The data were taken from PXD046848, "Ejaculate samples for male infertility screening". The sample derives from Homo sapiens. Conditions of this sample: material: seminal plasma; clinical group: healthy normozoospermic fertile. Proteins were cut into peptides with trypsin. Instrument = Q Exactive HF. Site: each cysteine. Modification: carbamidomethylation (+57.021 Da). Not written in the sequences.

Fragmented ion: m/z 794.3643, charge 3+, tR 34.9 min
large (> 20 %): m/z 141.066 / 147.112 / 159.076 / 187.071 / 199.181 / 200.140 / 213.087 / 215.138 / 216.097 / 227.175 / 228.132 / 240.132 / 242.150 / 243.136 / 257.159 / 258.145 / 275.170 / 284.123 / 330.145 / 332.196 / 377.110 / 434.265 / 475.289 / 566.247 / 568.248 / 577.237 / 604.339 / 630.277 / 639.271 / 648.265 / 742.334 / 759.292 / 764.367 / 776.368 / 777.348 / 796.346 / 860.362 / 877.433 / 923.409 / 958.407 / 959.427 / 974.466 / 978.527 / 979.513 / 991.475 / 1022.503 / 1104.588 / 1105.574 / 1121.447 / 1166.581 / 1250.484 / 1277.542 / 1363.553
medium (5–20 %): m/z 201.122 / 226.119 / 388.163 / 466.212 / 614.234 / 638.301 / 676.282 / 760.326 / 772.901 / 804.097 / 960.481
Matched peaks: y1 at 147.112, y2 at 275.170, y4 at 475.289, y5 at 604.339, y6 at 764.367, y7 at 877.433, y8 at 991.475, y9 at 1104.588, b2 at 187.071, b5 at 577.237, b8 at 860.362, b9 at 959.427, b12 at 1277.542, b12^2 at 639.271, y2-18 at 257.159, y2-17 at 258.145, y8-17 at 974.466, a2 at 159.076, int. PGE at 284.123, int. NLC at 388.163
Candidates, best first: {"GEM(ox)SRPGEVCSALNLCESLQK": 0.99}
PTMs: oxidation on M3
Elemental formula: C95H161N29O36S3
Backbone bonds with an ion: 12 of 20
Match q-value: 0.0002
Source protein: Prosaposin (PSAP, P07602)
Residues: 123-143
Protein's organism: Homo sapiens